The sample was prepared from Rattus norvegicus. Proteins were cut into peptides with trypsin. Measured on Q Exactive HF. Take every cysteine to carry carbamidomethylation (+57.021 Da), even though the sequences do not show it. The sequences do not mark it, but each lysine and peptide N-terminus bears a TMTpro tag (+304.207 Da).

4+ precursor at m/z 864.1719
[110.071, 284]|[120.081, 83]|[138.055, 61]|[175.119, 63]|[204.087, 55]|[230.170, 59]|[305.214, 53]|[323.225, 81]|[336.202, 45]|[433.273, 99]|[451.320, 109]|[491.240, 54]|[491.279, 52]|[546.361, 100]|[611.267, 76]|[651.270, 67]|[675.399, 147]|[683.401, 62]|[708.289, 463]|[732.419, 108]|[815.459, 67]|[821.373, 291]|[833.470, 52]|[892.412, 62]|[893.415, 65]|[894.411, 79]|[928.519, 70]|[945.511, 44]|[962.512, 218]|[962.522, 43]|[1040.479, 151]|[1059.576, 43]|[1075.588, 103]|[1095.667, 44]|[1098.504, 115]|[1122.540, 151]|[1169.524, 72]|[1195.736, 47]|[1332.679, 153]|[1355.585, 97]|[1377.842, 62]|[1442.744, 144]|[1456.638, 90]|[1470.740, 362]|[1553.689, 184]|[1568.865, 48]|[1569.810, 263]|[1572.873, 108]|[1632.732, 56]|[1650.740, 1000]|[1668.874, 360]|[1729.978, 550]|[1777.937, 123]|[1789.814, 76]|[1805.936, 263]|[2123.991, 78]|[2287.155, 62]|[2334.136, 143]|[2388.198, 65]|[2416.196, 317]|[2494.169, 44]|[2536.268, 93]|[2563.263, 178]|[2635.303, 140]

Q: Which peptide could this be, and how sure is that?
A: QLEGTECPLHVVHPPTGEEFALGCGVCR
Assignment confidence: 99%

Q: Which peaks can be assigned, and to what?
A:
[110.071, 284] H immonium|[120.081, 83] F immonium|[138.055, 61] ?|[175.119, 63] y1|[204.087, 55] ?|[230.170, 59] ?|[305.214, 53] cleaved tag|[323.225, 81] ?|[336.202, 45] int HVV|[433.273, 99] b1|[451.320, 109] ?|[491.240, 54] y4|[491.279, 52] ?|[546.361, 100] b2|[611.267, 76] int PPTGEE|[651.270, 67] y5|[675.399, 147] b3|[683.401, 62] int PLHVVH|[708.289, 463] y6|[732.419, 108] b4|[815.459, 67] b5-H2O|[821.373, 291] y7|[833.470, 52] b5|[892.412, 62] y8|[893.415, 65] y8 isotope|[894.411, 79] ?|[928.519, 70] ?|[945.511, 44] ?|[962.512, 218] b6|[962.522, 43] ?|[1040.479, 151] ?|[1059.576, 43] ?|[1075.588, 103] ?|[1095.667, 44] ?|[1098.504, 115] ?|[1122.540, 151] b7|[1169.524, 72] ?|[1195.736, 47] ?|[1332.679, 153] b9|[1355.585, 97] ?|[1377.842, 62] ?|[1442.744, 144] ?|[1456.638, 90] ?|[1470.740, 362] ?|[1553.689, 184] ?|[1568.865, 48] ?|[1569.810, 263] ?|[1572.873, 108] ?|[1632.732, 56] ?|[1650.740, 1000] ?|[1668.874, 360] ?|[1729.978, 550] ?|[1777.937, 123] ?|[1789.814, 76] ?|[1805.936, 263] ?|[2123.991, 78] ?|[2287.155, 62] ?|[2334.136, 143] ?|[2388.198, 65] ?|[2416.196, 317] ?|[2494.169, 44] ?|[2536.268, 93] ?|[2563.263, 178] ?|[2635.303, 140] ?

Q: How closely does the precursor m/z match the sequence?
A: Theoretical m/z 864.1723; mass error -0.4 ppm.